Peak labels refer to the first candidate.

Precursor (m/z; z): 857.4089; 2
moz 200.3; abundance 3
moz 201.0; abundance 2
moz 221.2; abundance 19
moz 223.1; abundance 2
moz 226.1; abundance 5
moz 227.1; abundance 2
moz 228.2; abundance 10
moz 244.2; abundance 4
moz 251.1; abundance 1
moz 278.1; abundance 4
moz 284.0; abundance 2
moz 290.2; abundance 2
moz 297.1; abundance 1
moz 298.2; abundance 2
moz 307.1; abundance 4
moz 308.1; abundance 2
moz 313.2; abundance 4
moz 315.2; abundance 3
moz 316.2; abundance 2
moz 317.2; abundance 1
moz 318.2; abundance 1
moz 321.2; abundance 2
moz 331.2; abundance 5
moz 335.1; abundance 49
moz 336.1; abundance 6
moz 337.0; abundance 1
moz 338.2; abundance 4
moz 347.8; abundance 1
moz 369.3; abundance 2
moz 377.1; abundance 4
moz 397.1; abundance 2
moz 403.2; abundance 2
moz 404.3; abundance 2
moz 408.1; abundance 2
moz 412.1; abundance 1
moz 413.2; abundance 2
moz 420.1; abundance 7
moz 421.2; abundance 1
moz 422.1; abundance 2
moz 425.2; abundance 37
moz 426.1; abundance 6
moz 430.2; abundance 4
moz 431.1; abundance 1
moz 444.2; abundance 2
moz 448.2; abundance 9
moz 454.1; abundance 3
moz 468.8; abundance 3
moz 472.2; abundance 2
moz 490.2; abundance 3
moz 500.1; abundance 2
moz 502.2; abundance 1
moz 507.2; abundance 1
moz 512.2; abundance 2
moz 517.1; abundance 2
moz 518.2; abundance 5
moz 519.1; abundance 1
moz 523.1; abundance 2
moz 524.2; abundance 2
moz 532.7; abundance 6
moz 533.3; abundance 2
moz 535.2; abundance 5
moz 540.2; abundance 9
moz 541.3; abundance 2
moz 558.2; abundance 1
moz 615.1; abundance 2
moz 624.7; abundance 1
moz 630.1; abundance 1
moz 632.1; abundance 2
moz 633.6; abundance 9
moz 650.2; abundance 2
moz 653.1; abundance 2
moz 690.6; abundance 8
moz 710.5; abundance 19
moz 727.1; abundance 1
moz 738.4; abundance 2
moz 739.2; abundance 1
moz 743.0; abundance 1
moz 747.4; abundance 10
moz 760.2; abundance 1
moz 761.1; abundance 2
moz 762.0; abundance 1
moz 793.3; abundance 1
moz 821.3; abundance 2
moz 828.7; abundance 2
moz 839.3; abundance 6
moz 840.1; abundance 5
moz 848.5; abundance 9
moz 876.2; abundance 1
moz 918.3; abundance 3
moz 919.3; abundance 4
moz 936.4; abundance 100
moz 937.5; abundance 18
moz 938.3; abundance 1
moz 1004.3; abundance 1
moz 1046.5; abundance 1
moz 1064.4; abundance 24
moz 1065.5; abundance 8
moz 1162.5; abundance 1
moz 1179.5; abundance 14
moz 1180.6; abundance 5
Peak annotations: b2+ at 221.2, a3+ at 307.1, y2-NH3+ at 321.2, b3+ at 335.1, y2+ at 338.2, y3-NH3+ at 408.1, y3+ at 425.2, y3+ iso1 at 426.1, b4-H2O+ at 430.2, b4+ at 448.2, y8++ at 468.8, b5-NH3+ at 518.2, b5-NH3+ iso1 at 519.1, y4-NH3+ at 523.1, b5+ at 535.2, y4+ at 540.2, y4+ iso1 at 541.3, y11++ at 633.6, b6+ at 650.2, y6+ at 710.5, y13++ at 747.4, y7-H2O+ at 821.3, parent-H2O++ at 848.5, y8-H2O+ at 918.3, y8-NH3+ at 919.3, y8+ at 936.4, y8+ iso1 at 937.5, y9+ at 1064.4, y9+ iso1 at 1065.5, y10+ at 1179.5, y10+ iso1 at 1180.6
Possible sequences:
1) GYNLSDKPEGIDSYR | near certain
Mods: none
Explained intensity: 69%
Bond coverage: 10 of 14
Source protein: AB hydrolase superfamily protein YfhM (yfhM, O31581)
Taxon: Bacillus subtilis
Order taken from the database: G1-Y2, P8-E9, G10-I11, Y14-R15

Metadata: In terms of species, the sample is from Bacillus subtilis subsp. subtilis NCIB 3610 = ATCC 6051 = DSM 10. Recorded for this sample: strain: NCIB 3610; material: pellicle biofilm cells; time: 32 h. Digestion of the proteins employed trypsin. Note that fragmentation was by HCD. Fragments were measured at unit resolution, so match them within 0.5 m/z.